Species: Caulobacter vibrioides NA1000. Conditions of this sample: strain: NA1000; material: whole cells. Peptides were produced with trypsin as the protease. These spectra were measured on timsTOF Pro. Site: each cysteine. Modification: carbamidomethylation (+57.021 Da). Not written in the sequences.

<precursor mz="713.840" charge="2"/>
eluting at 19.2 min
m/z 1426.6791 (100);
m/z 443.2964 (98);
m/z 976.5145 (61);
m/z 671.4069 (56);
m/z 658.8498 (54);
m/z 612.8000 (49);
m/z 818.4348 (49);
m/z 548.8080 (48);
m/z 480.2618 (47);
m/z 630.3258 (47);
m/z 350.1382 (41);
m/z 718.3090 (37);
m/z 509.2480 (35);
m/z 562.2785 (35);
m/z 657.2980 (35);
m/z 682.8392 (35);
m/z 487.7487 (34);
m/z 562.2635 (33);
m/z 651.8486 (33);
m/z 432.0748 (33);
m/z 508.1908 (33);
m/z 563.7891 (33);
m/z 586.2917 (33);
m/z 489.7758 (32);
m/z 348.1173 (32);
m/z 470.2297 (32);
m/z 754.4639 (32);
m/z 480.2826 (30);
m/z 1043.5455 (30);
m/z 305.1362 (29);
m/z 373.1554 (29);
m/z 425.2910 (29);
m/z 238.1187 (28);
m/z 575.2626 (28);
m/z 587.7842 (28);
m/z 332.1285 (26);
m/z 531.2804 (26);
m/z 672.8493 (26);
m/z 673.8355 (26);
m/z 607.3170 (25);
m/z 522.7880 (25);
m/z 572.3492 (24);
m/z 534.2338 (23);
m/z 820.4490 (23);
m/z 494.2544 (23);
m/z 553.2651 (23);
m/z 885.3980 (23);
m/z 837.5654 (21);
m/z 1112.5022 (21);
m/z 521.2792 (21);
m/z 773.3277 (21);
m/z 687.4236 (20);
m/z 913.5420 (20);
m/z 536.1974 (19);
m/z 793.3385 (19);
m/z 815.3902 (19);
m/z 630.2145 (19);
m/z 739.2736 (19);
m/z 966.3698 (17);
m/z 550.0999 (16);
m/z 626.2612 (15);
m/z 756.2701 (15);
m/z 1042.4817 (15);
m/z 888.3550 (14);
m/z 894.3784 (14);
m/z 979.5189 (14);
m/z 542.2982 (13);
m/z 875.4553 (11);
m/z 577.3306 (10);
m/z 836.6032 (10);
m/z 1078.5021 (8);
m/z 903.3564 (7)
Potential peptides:
- MATM[+15.9949]TGM[+15.9949]VEKPAK	very strong
PTMs: oxidation on M4 and oxidation on M7
Formula: C58H103N15O20S3
Theoretical neutral mass: 1425.6666 Da
Cleavages seen: 8 of 12
Protein: UTP--glucose-1-phosphate uridylyltransferase (CCNA_03752, A0A0H3CCD6)
Taxon: Caulobacter vibrioides
Neutral mass: 1425.665 Da
Stretches of unproven order: M1-A2, K10-K13
Annotated peaks: 332.1285: internal TM[+15.9949]T-H2O, 350.1382: internal TM[+15.9949]T, 443.2964: y4, 553.2651: y10-H2O²⁺, 562.2785: y10²⁺, 572.3492: y5, 612.8000: y11²⁺, 671.4069: y6, 756.2701: b7, 818.4348: y7, 875.4553: y8, 966.3698: b9-H2O, 976.5145: y9, 1426.6791: precursor